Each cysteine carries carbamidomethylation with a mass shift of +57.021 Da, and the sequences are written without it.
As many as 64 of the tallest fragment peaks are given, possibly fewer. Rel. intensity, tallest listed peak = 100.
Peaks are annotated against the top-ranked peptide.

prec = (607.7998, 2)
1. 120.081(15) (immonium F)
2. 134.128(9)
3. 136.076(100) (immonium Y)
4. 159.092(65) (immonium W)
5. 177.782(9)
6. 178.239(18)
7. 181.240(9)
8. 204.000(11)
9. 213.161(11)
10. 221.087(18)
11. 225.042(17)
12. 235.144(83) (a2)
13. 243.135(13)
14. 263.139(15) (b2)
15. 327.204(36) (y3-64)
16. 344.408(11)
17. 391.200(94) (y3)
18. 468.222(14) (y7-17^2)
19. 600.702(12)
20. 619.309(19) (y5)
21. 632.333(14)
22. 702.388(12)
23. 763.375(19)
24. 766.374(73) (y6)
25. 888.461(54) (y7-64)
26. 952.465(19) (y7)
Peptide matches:
  VYWFDLPM[+15.9949]K, 99%
Elemental formula: C60H83N11O14S; Backbone bonds with an ion: 4 of 8; Protein match: Thioredoxin domain-containing protein (LOC113500696, A0A7E5W9R0); Position in protein: 213-221; Organism: Trichoplusia ni; Neutral mass: 1213.585 Da; Residues whose order the peaks leave open: V1-Y2, D5-L6, P7-K9

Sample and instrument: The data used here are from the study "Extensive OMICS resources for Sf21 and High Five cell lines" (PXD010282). Organisms in this study: Spodoptera frugiperda and Trichoplusia ni. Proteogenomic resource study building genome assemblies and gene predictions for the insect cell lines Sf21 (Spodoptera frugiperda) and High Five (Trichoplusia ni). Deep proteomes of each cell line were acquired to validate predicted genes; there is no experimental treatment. Conditions of this sample: strain: High Five; material: cells; extract: tryptic peptides, high pH reversed-phase prefractionated; method: MaxQuant Andromeda peak list, HCD FTMS. Digestion was done with trypsin. The software merged each recognised isotope cluster into one peak at charge 1.